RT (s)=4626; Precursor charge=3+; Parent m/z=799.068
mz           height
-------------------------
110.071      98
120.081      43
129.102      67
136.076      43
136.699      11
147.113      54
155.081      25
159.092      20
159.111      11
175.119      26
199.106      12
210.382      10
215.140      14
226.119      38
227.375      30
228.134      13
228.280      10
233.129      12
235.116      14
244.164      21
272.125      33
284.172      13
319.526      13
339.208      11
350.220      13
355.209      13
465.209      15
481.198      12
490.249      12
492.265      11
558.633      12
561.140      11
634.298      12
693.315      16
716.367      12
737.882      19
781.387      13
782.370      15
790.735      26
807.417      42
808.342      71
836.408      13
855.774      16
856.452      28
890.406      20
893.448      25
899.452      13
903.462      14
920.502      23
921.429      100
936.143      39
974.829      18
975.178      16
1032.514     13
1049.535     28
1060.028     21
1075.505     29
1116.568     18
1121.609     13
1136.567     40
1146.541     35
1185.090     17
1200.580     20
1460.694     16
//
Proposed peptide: [+27.9949]-AVEHLDDLPGALSELSDLHAHK
Probability correct: 70%
Alternatives: nothing close
Precursor neutral mass: 2394.182 Da
Ion assignments:
110.071,imm. H
129.102,y1-H2O
147.113,y1
155.081,PG internal
199.106,b2
226.119,PGA internal
284.172,y2
355.209,y3
465.209,b4
492.265,y4
693.315,b6
737.882,y14 2+
807.417,y7
808.342,b7
903.462,y8-NH3
920.502,y8
921.429,b8
1032.514,y9-NH3
1049.535,y9
1075.505,b10
1136.567,y10
1146.541,b11

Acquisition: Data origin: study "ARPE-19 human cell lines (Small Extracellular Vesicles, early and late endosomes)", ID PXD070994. The sample under study is from Homo sapiens. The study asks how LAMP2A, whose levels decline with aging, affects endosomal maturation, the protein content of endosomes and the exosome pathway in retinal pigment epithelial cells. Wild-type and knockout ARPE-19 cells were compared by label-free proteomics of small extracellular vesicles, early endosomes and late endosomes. Conditions of this sample: strain: ARPE-19; material: small extracellular vesicles. Proteins were proteolysed with trypsin. Instrument: Q Exactive HF.